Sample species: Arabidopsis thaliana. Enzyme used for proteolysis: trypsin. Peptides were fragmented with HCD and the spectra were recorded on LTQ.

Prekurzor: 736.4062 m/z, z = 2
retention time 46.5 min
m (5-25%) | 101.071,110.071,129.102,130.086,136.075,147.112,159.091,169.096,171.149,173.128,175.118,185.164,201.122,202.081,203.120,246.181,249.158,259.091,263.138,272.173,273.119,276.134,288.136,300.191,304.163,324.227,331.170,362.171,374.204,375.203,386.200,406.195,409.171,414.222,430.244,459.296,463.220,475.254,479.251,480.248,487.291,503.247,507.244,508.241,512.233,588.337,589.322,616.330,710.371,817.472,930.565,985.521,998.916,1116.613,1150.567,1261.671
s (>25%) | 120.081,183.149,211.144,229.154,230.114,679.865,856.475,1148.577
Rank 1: LPIYEPGLEDVVK (very strong, 99%)
Mods: none
Elemental formula: C69H110N14O21
Share of listed intensity explained: 55%
Residues whose order the peaks leave open: P6-L8, E9-V11
Annotated peaks: b2 211.144 | y2-NH3 229.154 | a2 183.149 | y8 856.475 | y10 1148.577 | y12^2 679.865 | y1 147.112 | Imm-Y 136.075 | internal-PIYE 503.247 | y1-H2O 129.102 | b3 324.227 | internal-PIY 374.204 | y9 985.521 | b5 616.330 | y11 1261.671 | internal-PGLED 512.233 | y1-NH3 130.086 | a4 459.296 | b4 487.291 | y2 246.181 | internal-IYE 406.195 | a5 588.337 | y5 589.322